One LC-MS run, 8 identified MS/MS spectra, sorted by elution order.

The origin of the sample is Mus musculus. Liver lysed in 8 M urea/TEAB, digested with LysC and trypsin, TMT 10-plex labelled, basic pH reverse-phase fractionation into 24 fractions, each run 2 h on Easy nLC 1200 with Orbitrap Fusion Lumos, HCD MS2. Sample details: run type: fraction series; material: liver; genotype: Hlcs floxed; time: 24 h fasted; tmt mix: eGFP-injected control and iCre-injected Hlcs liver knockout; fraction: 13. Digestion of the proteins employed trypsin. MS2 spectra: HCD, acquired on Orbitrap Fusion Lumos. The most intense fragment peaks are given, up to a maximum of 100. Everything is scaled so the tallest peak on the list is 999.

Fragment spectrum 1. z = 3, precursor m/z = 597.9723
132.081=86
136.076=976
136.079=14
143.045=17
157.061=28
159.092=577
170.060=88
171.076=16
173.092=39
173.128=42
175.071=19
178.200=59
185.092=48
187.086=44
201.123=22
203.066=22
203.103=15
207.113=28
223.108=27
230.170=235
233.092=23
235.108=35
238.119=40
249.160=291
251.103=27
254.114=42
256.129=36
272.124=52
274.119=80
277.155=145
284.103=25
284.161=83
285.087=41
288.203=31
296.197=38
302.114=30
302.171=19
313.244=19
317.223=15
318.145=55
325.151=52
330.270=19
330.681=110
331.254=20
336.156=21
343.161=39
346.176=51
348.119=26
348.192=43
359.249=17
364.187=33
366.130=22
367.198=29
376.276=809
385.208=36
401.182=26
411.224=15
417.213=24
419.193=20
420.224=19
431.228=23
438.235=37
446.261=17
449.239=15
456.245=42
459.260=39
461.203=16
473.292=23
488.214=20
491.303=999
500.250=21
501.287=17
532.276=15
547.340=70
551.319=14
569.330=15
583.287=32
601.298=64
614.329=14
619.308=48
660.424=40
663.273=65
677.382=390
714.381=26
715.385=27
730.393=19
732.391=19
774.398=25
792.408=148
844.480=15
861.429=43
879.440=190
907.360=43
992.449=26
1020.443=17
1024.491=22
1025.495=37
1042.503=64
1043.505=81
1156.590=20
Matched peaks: 136.08 is immonium Y, 159.09 is immonium W, 173.09 is int. AT, 173.13 is int. SL-CO, 175.07 is int. SD-CO, 185.09 is int. TT-H2O, 201.12 is int. SL, 203.07 is int. SD, 203.10 is int. TT, 207.11 is int. YA-CO, 223.11 is int. YS-CO, 230.17 is whole tag, 233.09 is int. YS-H2O, 235.11 is int. YA, 249.16 is a_2, 251.10 is int. YS, 274.12 is int. DW-CO, 277.16 is b_2, 284.16 is int. TSL-H2O, 302.11 is int. DW, 302.17 is int. TSL, 318.15 is int. YAT-H2O, 330.68 is y_3-NH3++, 336.16 is int. YAT, 346.18 is int. SLY-H2O, 348.12 is int. YSD-H2O, 348.19 is b_3, 359.25 is y_1-NH3, 364.19 is int. SLY, 366.13 is int. YSD, 376.28 is y_1, 431.23 is b_4-H2O, 449.24 is b_4, 473.29 is y_2-H2O, 491.30 is y_2, 532.28 is b_5-H2O, 619.31 is b_6-H2O, 677.38 is y_3, 732.39 is b_7-H2O, 774.40 is y_4-H2O, 792.41 is y_4, 861.43 is y_5-H2O, 879.44 is y_5, 1024.49 is y_6-H2O, 1042.50 is y_6, 1043.51 is y_6 M+1
Candidates:
1) LYATTSLYSDWDK[TMT6plex], probability 99%

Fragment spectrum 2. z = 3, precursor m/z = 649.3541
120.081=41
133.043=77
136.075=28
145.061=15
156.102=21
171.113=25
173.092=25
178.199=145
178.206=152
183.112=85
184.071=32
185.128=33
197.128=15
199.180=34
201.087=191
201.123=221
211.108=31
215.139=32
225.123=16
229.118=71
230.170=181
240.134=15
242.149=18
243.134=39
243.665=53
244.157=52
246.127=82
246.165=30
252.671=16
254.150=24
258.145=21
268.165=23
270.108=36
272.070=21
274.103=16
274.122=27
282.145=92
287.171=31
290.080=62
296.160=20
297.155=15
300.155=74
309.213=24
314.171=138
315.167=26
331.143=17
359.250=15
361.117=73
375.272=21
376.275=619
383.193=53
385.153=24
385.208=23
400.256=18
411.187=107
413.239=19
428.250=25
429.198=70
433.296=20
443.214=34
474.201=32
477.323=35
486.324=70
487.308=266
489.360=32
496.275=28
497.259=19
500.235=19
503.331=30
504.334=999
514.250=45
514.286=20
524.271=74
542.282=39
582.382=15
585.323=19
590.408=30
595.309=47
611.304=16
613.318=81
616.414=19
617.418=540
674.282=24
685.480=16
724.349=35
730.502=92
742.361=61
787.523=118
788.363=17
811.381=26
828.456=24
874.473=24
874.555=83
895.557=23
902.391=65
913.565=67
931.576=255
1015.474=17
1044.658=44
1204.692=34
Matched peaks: 133.04 is immonium C(cam), 145.06 is int. GS, 171.11 is int. VA, 173.09 is int. AE-CO, 185.13 is int. LA, 201.09 is int. AE, 201.12 is a_2, 211.11 is b_2-H2O, 215.14 is int. EL-CO, 225.12 is int. EL-H2O, 229.12 is b_2, 230.17 is whole tag, 240.13 is int. IGS-H2O, 242.15 is int. IQ, 243.13 is int. EL, 244.16 is y_2-NH3++, 246.13 is int. C[Carbamidomethyl]I-CO, 252.67 is y_2++, 258.15 is int. IGS, 272.07 is int. EC[Carbamidomethyl]-H2O, 274.12 is int. C[Carbamidomethyl]I, 282.15 is b_3-H2O, 290.08 is int. EC[Carbamidomethyl], 296.16 is int. AEL-H2O, 300.16 is b_3, 309.21 is y_3++, 314.17 is int. AEL, 315.17 is int. IGSG, 331.14 is int. C[Carbamidomethyl]IG, 359.25 is y_1-NH3, 361.12 is int. AEC[Carbamidomethyl], 376.28 is y_1, 385.21 is int. AELA, 411.19 is b_4-H2O, 413.24 is int. VAEL, 429.20 is b_4, 443.21 is int. ELAE, 474.20 is int. LAEC[Carbamidomethyl], 486.32 is y_2-H2O, 487.31 is y_2-NH3, 504.33 is y_2, 514.29 is a_5, 524.27 is b_5-H2O, 542.28 is b_5, 585.32 is a_6, 595.31 is b_6-H2O, 613.32 is b_6, 617.42 is y_3, 724.35 is b_7-H2O, 730.50 is y_4, 742.36 is b_7, 787.52 is y_5, 874.56 is y_6, 902.39 is b_8, 913.57 is y_7-H2O, 931.58 is y_7, 1015.47 is b_9, 1044.66 is y_8, 1204.69 is y_9
Candidates:
1) EVAELAEC[Carbamidomethyl]IGSGLIQK[TMT6plex], probability 99%

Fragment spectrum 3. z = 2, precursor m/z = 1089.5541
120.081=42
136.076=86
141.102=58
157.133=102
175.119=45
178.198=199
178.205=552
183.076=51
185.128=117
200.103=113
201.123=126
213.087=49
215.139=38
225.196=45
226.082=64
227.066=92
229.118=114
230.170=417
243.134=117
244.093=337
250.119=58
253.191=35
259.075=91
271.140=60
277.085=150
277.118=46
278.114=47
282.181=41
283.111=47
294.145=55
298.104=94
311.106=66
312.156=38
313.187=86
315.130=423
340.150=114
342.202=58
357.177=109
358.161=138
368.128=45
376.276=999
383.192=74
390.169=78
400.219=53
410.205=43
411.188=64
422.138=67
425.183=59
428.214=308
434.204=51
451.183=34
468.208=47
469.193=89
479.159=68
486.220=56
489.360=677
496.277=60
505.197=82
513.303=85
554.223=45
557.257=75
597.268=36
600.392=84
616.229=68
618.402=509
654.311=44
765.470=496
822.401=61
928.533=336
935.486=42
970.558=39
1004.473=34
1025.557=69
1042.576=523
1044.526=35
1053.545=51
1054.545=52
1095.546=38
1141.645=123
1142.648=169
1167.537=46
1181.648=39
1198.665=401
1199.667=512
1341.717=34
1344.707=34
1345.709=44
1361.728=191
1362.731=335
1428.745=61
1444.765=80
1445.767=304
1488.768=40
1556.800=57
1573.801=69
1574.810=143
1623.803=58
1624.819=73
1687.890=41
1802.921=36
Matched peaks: 120.08 is immonium F, 136.08 is immonium Y, 157.13 is a_2, 185.13 is b_2, 200.10 is int. AQ, 201.12 is int. DL-CO, 215.14 is int. LE-CO, 229.12 is int. DL, 230.17 is whole tag, 243.13 is int. LE, 244.09 is int. QD, 250.12 is int. NY-CO, 259.08 is int. EM[Oxidation]-H2O, 271.14 is int. GVN, 277.09 is int. EM[Oxidation], 277.12 is int. FE, 278.11 is int. NY, 283.11 is int. M[Oxidation]Y-CO, 311.11 is int. M[Oxidation]Y, 313.19 is b_3, 315.13 is int. AQD, 340.15 is int. DLE-H2O, 357.18 is int. QDL, 358.16 is int. DLE, 368.13 is int. M[Oxidation]YG, 376.28 is y_1, 390.17 is int. LEM[Oxidation], 400.22 is a_4, 410.21 is b_4-H2O, 411.19 is b_4-NH3, 425.18 is int. NYF, 428.21 is b_4, 434.20 is int. YGVN, 486.22 is int. QDLE, 489.36 is y_2, 505.20 is int. DLEM[Oxidation], 554.22 is int. NYFE, 600.39 is y_3-H2O, 618.40 is y_3, 765.47 is y_4, 928.53 is y_5, 1025.56 is y_6-NH3, 1042.58 is y_6, 1141.65 is y_7, 1142.65 is y_7 M+1, 1181.65 is y_8-NH3, 1198.67 is y_8, 1199.67 is y_8 M+1, 1344.71 is y_9-NH3, 1345.71 is y_9-NH3 M+1, 1361.73 is y_9, 1444.77 is y_10-CH4SO, 1573.80 is y_11-CH4SO
Candidates:
1) IAQDLEM[Oxidation]YGVNYFEIK[TMT6plex], probability 99%

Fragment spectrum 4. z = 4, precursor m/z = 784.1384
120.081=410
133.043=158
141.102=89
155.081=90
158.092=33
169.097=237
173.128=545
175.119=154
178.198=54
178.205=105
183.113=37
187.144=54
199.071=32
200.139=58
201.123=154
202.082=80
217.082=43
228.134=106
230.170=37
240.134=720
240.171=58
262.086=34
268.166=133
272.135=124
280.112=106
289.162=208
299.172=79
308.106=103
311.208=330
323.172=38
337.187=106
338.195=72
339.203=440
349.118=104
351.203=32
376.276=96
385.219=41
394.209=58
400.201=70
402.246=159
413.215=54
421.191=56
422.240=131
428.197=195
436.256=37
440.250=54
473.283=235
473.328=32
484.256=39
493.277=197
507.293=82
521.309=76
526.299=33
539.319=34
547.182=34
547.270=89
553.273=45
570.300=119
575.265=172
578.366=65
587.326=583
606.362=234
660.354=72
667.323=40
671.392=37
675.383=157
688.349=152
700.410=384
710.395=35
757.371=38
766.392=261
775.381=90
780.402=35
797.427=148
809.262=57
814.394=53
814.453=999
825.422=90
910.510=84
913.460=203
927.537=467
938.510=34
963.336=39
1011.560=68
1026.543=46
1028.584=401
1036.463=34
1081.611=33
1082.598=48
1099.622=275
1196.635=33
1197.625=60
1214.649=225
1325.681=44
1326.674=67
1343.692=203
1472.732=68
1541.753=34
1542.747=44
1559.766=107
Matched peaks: 120.08 is immonium F, 133.04 is immonium C(cam), 141.10 is int. PA-CO, 155.08 is int. PG, 158.09 is y_1-NH3, 169.10 is int. PA, 173.13 is a_2, 175.12 is y_1, 183.11 is b_2-H2O, 199.07 is int. SE-H2O, 200.14 is int. LN-CO, 201.12 is b_2, 202.08 is int. SGG, 217.08 is int. SE, 228.13 is int. LN, 240.13 is int. PAA, 262.09 is int. GGM[Oxidation], 268.17 is int. VPA, 272.14 is y_2-NH3, 280.11 is int. C[Carbamidomethyl]F-CO, 289.16 is y_2, 299.17 is int. LNA, 308.11 is int. C[Carbamidomethyl]F, 339.20 is int. VPAA, 349.12 is int. SGGM[Oxidation], 351.20 is b_4-H2O, 385.22 is y_3-NH3, 402.25 is y_3, 413.22 is int. NLNA, 421.19 is int. IC[Carbamidomethyl]F, 422.24 is b_5-H2O, 428.20 is int. PGIC[Carbamidomethyl], 436.26 is int. PAAVP, 440.25 is b_5, 473.28 is y_4, 493.28 is int. PAAVPG, 521.31 is b_6-H2O, 539.32 is b_6, 570.30 is y_5-NH3, 575.27 is int. PGIC[Carbamidomethyl]F, 587.33 is y_5, 675.38 is b_8-H2O, 688.35 is int. PGIC[Carbamidomethyl]FL, 700.41 is y_6, 797.43 is y_7-NH3, 814.45 is y_7, 910.51 is y_8-NH3, 927.54 is y_8, 1011.56 is y_9-NH3, 1028.58 is y_9, 1081.61 is y_10-H2O, 1082.60 is y_10-NH3, 1099.62 is y_10, 1196.64 is y_11-H2O, 1197.63 is y_11-NH3, 1214.65 is y_11, 1325.68 is y_12-H2O, 1326.67 is y_12-NH3, 1343.69 is y_12, 1472.73 is y_13, 1541.75 is y_14-H2O, 1542.75 is y_14-NH3, 1559.77 is y_14
Candidates:
1) TVPAAVPGIC[Carbamidomethyl]FLSGGM[Oxidation]SEEDATLNLNAINR, probability 90%
2) TVPAAVP[Oxidation]GIC[Carbamidomethyl]FLSGGMSEEDATLNLNAINR, probability 10%

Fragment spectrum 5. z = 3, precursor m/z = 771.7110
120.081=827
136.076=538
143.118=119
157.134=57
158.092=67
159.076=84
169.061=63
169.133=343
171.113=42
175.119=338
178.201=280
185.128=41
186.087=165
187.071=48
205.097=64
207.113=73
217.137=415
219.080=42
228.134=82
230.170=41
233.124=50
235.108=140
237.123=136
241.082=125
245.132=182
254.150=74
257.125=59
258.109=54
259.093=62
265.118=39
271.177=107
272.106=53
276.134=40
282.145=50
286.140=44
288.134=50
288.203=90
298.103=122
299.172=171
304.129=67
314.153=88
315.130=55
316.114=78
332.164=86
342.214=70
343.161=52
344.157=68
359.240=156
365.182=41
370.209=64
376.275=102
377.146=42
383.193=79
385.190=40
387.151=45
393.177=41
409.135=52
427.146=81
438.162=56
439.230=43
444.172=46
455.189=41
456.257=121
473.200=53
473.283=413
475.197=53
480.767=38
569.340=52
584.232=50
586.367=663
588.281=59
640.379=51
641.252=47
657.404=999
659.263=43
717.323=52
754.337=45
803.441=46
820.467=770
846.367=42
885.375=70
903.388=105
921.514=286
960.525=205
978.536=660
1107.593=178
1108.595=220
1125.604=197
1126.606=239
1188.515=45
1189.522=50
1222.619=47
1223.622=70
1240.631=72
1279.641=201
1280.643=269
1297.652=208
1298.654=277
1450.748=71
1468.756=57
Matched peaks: 120.08 is immonium F, 136.08 is immonium Y, 143.12 is int. GI-CO, 157.13 is int. AL-CO, 158.09 is y_1-NH3, 159.08 is int. SA, 169.06 is int. EG-H2O, 171.11 is int. GI, 175.12 is y_1, 185.13 is int. AL, 186.09 is int. GQ, 187.07 is int. EG, 205.10 is int. FG, 207.11 is int. YA-CO, 217.14 is a_2, 219.08 is int. MS, 228.13 is int. LN, 235.11 is int. YA, 237.12 is int. TY-CO, 241.08 is int. EE-H2O, 245.13 is b_2, 257.13 is int. AGQ, 258.11 is int. QE, 259.09 is int. EE, 265.12 is int. TY, 271.18 is y_2-NH3, 286.14 is int. IGD, 288.20 is y_2, 298.10 is int. EEG-H2O, 299.17 is int. ALN, 314.15 is b_3-H2O, 315.13 is int. GQE, 316.11 is int. EEG, 332.16 is b_3, 342.21 is y_3-NH3, 343.16 is int. GIGD, 344.16 is int. SAGQ, 359.24 is y_3, 370.21 is int. ALNA, 377.15 is int. GDFG, 385.19 is b_4-H2O, 387.15 is int. QEE, 393.18 is int. GTYA, 444.17 is int. GQEE, 456.26 is y_4-NH3, 473.28 is y_4, 480.77 is y_9-H2O++, 569.34 is y_5-NH3, 586.37 is y_5, 588.28 is b_6, 640.38 is y_6-NH3, 657.40 is y_6, 717.32 is b_7, 803.44 is y_7-NH3, 820.47 is y_7, 846.37 is b_8, 885.38 is b_9-H2O, 903.39 is b_9, 921.51 is y_8, 960.53 is y_9-H2O, 978.54 is y_9, 1107.59 is y_10-H2O, 1108.60 is y_10-H2O M+1, 1125.60 is y_10, 1126.61 is y_10 M+1, 1188.52 is b_12, 1189.52 is b_12 M+1, 1222.62 is y_11-H2O, 1223.62 is y_11-H2O M+1, 1240.63 is y_11, 1279.64 is y_12-H2O, 1280.64 is y_12-H2O M+1, 1297.65 is y_12, 1298.65 is y_12 M+1
Candidates:
1) IMSAGQEEGIGDFGTYALNALR, probability 99%

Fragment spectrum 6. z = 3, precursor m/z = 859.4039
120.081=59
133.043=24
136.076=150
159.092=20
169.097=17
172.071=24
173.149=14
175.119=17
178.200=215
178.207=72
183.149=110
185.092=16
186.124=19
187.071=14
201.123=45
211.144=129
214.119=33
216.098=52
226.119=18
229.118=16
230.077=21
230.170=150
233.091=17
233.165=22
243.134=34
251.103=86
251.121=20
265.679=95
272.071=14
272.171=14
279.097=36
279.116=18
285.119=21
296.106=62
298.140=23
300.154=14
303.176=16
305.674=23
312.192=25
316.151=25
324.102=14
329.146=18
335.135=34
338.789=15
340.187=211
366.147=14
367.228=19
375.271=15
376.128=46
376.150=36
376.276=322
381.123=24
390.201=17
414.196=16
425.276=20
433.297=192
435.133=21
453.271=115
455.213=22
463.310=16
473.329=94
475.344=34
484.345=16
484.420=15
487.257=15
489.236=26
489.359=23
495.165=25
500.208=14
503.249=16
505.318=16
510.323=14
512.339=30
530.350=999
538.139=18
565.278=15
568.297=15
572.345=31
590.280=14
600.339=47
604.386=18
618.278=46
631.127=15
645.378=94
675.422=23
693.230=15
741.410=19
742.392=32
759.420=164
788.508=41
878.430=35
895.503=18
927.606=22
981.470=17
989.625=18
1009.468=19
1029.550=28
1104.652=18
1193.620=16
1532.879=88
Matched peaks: 120.08 is immonium F, 133.04 is immonium C(cam), 136.08 is immonium Y, 172.07 is int. GN, 183.15 is int. PL-CO, 186.12 is int. NV-CO, 211.14 is int. PL, 214.12 is int. NV, 216.10 is int. SQ, 230.08 is int. ND, 230.17 is whole tag, 243.13 is int. LE, 251.10 is a_2, 251.12 is int. FM-CO, 265.68 is y_3++, 279.10 is b_2, 279.12 is int. FM, 296.11 is int. C[Carbamidomethyl]Y-CO, 324.10 is int. C[Carbamidomethyl]Y, 329.15 is int. VND, 335.14 is int. YGN, 340.19 is int. PLE, 366.15 is int. FMS, 376.13 is int. SQC[Carbamidomethyl], 376.15 is b_3, 376.28 is y_1, 381.12 is int. C[Carbamidomethyl]YG, 390.20 is int. ELF, 433.30 is y_2, 453.27 is int. PLEL, 489.24 is b_4, 495.17 is int. C[Carbamidomethyl]YGN, 503.25 is int. YPLE, 512.34 is y_3-H2O, 530.35 is y_3, 590.28 is a_5, 600.34 is int. PLELF, 618.28 is b_5, 645.38 is y_4, 741.41 is y_5-H2O, 742.39 is y_5-NH3, 759.42 is y_5, 878.43 is b_7, 981.47 is a_8, 1009.47 is b_8, 1029.55 is y_8
Candidates:
1) DYPLELFMSQC[Carbamidomethyl]YGNVNDPGK[TMT6plex], probability 99%

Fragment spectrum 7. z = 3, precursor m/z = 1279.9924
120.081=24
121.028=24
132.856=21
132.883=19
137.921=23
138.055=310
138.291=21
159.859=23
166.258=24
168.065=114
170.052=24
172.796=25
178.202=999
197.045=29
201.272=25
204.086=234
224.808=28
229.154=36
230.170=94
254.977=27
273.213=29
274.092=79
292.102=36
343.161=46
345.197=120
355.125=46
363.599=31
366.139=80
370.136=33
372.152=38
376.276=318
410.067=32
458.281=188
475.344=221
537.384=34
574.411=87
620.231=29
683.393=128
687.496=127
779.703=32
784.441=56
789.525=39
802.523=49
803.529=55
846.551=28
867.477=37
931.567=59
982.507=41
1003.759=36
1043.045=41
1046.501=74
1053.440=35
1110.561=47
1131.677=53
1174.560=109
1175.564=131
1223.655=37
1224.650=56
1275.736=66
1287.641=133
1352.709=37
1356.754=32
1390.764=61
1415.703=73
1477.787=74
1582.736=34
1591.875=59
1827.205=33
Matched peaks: 120.08 is immonium F, 230.17 is whole tag, 343.16 is int. NDL, 345.20 is b_1, 372.15 is int. QDQ, 376.28 is y_1, 458.28 is b_2, 475.34 is y_2, 574.41 is y_3, 683.39 is b_4, 687.50 is y_4, 784.44 is b_5, 802.52 is y_5, 803.53 is y_5 M+1, 867.48 is b_6-CH4SO, 931.57 is y_6, 982.51 is b_7-CH4SO, 1046.50 is b_7, 1110.56 is b_8-CH4SO, 1131.68 is y_8, 1174.56 is b_8, 1175.56 is b_8 M+1, 1275.74 is y_10, 1287.64 is b_9, 1390.76 is y_11, 1415.70 is b_10, 1477.79 is y_12
Candidates:
1) [TMT6plex]-DLPQTM[Oxidation]DQIQDQFNDLVISDGSSLEDLVVK[TMT6plex] at M+1, probability 98%

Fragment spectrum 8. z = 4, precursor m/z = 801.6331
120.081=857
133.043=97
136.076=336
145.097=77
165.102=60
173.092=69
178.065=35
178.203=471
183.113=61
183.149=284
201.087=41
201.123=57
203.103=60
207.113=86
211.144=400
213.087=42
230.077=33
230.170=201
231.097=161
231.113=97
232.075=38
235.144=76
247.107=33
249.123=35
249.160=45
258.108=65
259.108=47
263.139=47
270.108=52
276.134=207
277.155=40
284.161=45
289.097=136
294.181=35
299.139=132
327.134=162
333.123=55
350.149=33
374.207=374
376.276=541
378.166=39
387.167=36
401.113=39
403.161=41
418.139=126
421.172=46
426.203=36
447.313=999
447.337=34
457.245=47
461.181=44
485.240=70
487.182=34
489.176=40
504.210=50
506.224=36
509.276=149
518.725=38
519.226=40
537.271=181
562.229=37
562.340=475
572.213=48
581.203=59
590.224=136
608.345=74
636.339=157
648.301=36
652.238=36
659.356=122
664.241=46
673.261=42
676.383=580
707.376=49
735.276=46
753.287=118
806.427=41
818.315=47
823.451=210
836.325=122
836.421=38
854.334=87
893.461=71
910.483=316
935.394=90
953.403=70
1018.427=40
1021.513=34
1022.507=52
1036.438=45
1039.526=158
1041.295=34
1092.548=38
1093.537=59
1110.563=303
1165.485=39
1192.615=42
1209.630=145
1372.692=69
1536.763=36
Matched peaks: 120.08 is immonium F, 133.04 is immonium C(cam), 136.08 is immonium Y, 145.10 is a_2, 173.09 is b_2, 183.11 is int. TV-H2O, 183.15 is int. PL-CO, 201.09 is int. AE, 201.12 is int. TV, 203.10 is int. TE-CO, 211.14 is int. PL, 213.09 is int. TE-H2O, 230.08 is int. ND, 230.17 is whole tag, 231.10 is int. TE, 232.08 is int. AC[Carbamidomethyl], 235.14 is int. YV-CO, 249.16 is int. LY-CO, 258.11 is int. QE, 263.14 is int. YV, 276.13 is int. FQ, 277.16 is int. LY, 289.10 is int. C[Carbamidomethyl]Q, 299.14 is int. YY-CO, 327.13 is int. YY, 333.12 is b_3, 374.21 is int. PLY, 376.28 is y_1, 378.17 is int. TEF, 403.16 is int. QEY-H2O, 418.14 is int. C[Carbamidomethyl]QE, 421.17 is int. QEY, 426.20 is int. YYV, 447.31 is y_2, 461.18 is b_4, 489.18 is int. AC[Carbamidomethyl]QE, 506.22 is int. TEFQ, 537.27 is int. PLYY, 562.23 is a_5, 562.34 is y_3, 572.21 is b_5-H2O, 581.20 is int. C[Carbamidomethyl]QEY, 590.22 is b_5, 636.34 is int. PLYYV, 659.36 is y_4-NH3, 676.38 is y_4, 707.38 is int. PLYYVA, 735.28 is b_6-H2O, 753.29 is b_6, 806.43 is y_5-NH3, 823.45 is y_5, 836.33 is b_7-H2O, 854.33 is b_7, 893.46 is y_6-NH3, 910.48 is y_6, 935.39 is b_8-H2O, 953.40 is b_8, 1021.51 is y_7-H2O, 1022.51 is y_7-NH3, 1036.44 is b_9-H2O, 1039.53 is y_7, 1092.55 is y_8-H2O, 1093.54 is y_8-NH3, 1110.56 is y_8, 1165.49 is b_10-H2O, 1192.62 is y_9-NH3, 1209.63 is y_9, 1372.69 is y_10
Candidates:
1) TAC[Carbamidomethyl]QEYTVTEFQPLYYVAESFNDAK[TMT6plex], probability 99%